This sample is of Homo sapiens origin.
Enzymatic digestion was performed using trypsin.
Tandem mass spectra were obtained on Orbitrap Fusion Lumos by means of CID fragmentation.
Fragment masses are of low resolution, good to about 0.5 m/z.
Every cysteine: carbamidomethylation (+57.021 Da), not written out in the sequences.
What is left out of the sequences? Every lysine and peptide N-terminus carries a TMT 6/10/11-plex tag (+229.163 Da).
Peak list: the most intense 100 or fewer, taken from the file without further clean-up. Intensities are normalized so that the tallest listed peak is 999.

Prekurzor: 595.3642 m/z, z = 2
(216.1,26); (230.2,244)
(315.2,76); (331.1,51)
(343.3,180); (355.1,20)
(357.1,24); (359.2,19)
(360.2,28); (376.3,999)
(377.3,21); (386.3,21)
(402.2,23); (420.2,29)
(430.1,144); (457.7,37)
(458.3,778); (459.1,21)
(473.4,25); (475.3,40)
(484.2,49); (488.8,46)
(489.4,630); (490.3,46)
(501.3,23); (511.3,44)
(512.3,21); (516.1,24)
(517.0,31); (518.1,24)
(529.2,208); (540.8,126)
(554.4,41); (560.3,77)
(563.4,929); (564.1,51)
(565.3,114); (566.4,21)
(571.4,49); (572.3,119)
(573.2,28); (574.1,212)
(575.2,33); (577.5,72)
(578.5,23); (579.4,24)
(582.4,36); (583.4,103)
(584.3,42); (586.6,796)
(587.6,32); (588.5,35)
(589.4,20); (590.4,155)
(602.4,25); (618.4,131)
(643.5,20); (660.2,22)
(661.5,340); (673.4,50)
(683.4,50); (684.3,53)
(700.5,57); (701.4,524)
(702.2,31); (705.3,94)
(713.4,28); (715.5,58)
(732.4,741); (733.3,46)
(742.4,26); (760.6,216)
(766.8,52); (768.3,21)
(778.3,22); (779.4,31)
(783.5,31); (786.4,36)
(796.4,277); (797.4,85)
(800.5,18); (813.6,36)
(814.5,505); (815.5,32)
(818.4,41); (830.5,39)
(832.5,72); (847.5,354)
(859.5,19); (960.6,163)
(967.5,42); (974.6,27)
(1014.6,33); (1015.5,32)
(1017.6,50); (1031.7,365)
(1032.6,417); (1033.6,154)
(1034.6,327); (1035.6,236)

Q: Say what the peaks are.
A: 376.3 y1, 489.4 y2, 618.4 y3, 715.5 y4, 859.5 y6, 430.1 y6^2, 475.3 b3, 572.3 b4, 701.4 b5, 814.5 b6, 359.2 y1-17, 554.4 b4-18, 683.4 b5-18, 796.4 b6-18, 360.2 a2, 586.6 parent-18^2, 377.3 y1 iso1, 490.3 y2 iso1, 573.2 b4 iso1, 702.2 b5 iso1, 797.4 b6-18 iso1, 815.5 b6 iso1

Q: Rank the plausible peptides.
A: TGSPEIK (highly likely)

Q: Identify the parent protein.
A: Histone-lysine N-methyltransferase NSD3 (NSD3, Q9BZ95), residues 148 to 154.

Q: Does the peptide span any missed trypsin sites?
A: No missed cleavages.